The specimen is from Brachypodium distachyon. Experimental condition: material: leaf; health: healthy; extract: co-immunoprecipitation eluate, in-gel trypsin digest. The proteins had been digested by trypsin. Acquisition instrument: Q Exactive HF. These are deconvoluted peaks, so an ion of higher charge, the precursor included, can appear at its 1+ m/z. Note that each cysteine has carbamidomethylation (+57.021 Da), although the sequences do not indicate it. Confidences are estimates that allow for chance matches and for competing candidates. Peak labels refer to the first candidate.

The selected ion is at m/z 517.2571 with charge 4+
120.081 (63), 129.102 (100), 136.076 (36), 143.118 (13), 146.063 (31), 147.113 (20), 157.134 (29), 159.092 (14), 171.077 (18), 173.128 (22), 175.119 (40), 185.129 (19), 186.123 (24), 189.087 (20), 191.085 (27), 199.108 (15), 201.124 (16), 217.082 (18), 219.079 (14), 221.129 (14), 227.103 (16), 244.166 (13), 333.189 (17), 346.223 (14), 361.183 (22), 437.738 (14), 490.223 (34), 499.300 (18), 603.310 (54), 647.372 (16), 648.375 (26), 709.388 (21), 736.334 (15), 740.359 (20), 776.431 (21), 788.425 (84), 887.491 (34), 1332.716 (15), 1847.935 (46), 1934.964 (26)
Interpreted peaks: 171.08 = b2-CH4SO, 175.12 = y1, 361.18 = y3, 490.22 = y4, 603.31 = y5, 788.43 = y7, 887.49 = y8
Suggested sequence: M(ox)SGGDHIHAGTVVGKLEGER
Estimated confidence: good, 85%
Other possibilities: none of these - speculative, 15%
Modified residues: oxidation on M1
Formula: C85H140N28O30S
Theoretical neutral mass: 2065.0011 Da
Mass error: -0.9 ppm
Intensity explained: 27%
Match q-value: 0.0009
Observed mass: 2064.999 Da
Order not shown by the fragments: M1-V12, G14-K15, G18-E19